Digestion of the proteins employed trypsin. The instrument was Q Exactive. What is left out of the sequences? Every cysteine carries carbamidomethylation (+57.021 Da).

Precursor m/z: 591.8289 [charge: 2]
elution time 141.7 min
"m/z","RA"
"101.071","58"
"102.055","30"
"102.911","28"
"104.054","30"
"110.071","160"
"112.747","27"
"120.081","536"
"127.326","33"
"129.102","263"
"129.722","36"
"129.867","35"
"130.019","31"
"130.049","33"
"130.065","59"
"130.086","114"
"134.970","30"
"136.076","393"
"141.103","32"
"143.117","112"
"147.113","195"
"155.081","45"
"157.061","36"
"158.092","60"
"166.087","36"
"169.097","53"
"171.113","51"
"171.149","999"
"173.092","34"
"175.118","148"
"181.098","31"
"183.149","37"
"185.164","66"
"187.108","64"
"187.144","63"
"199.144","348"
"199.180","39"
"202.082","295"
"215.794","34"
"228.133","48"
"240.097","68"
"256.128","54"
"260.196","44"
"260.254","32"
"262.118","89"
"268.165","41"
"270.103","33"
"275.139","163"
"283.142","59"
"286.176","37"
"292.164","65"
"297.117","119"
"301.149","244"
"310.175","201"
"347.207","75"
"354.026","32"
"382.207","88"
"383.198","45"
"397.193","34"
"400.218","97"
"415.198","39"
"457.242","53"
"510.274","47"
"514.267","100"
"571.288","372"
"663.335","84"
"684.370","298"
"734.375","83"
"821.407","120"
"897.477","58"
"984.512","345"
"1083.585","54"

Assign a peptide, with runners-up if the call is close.
* VVSNVIGGFYK: confident, 99%

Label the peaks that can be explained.
147.113 → y1+
310.175 → y2+
457.242 → y3+
514.267 → y4+
571.288 → y5+
684.370 → y6+
897.477 → y8+
984.512 → y9+
1083.585 → y10+
199.144 → b2+
286.176 → b3+
400.218 → b4+
129.102 → y1-H2O+
130.086 → y1-NH3+
292.164 → y2-H2O+
268.165 → b3-H2O+
382.207 → b4-H2O+
171.149 → a2+
143.117 → int(IG-CO)
169.097 → int(VS-H2O)
171.113 → int(IG)
187.108 → int(VS)
202.082 → int(SN)
228.133 → int(IGG)
262.118 → int(GGF)
283.142 → int(VSN-H2O)
301.149 → int(VSN)
120.081 → immonium F
136.076 → immonium Y

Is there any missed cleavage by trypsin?
No missed sites.

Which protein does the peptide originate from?
N-acetyltransferase YedL (L490_0676, A0ABR4RH78), residues 235 to 245.